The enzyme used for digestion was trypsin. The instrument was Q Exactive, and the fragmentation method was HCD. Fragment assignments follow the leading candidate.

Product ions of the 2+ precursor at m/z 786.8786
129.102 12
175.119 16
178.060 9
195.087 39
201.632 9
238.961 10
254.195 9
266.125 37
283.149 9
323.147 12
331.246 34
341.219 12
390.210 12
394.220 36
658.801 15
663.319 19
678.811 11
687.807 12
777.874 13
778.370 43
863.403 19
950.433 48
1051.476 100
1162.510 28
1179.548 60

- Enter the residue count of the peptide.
  Residue count: 15.

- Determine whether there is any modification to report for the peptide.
  Negative.

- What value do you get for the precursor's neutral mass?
  Take the m/z, subtract 1.00728, multiply what remains by 2, and you get 1571.743 Da.

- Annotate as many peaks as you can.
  [(175.119, "y1"), (390.210, "y4"), (663.319, "y6"), (863.403, "y8"), (950.433, "y9"), (1051.476, "y10"), (1179.548, "y11"), (658.801, "y12++"), (394.220, "b4"), (1162.510, "y11-NH3"), (678.811, "y13-NH3++"), (777.874, "parent-H2O++"), (778.370, "parent-NH3++"), (195.087, "int GH"), (266.125, "int HQ"), (323.147, "int GHQ")]

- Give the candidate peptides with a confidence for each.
  KAGHQTSAESWGTGR
ID confidence: 0.99

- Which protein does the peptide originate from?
  Large ribosomal subunit protein uL4y (RPL4D, P49691), residues 63 to 77 (other genes whose proteins hold it: 5).

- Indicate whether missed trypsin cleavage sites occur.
  1: after K1.